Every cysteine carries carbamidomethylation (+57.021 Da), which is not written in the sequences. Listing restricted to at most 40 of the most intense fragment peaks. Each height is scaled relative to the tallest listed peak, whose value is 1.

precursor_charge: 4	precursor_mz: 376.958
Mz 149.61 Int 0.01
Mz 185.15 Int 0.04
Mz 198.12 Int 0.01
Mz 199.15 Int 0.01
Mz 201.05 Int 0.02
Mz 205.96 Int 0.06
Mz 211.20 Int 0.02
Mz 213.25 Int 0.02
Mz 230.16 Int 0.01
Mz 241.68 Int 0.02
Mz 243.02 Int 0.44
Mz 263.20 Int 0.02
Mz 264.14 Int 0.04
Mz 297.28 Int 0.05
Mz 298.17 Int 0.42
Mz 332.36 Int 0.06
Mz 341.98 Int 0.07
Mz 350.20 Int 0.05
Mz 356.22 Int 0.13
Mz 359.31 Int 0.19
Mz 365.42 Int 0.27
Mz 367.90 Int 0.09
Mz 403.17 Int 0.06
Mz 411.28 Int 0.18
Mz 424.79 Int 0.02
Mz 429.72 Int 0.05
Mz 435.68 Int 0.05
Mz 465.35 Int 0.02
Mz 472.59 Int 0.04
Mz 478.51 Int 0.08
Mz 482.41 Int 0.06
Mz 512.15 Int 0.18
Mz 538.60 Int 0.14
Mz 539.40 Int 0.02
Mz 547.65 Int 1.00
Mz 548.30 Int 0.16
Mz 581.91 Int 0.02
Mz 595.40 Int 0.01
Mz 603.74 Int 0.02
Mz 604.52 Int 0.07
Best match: IAILFYDFEVFK
Certainty: 75%
Measured neutral mass: 1503.803 Da
Marked peaks:
547.65,y8 2+
604.52,y9 2+
185.15,b2
298.17,b3
411.28,b4

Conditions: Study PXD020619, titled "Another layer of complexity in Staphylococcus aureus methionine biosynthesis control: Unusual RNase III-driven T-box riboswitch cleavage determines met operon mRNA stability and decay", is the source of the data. Sample: Staphylococcus aureus subsp. aureus str. Newman. Experimental condition: strain: Newman; material: cells; medium: chemically defined medium without methionine; treatment: methionine addition after methionine deprivation; dose: 10 mM methionine. Proteolytic enzyme: trypsin. Fragments were measured at unit resolution, so match them within 0.5 m/z.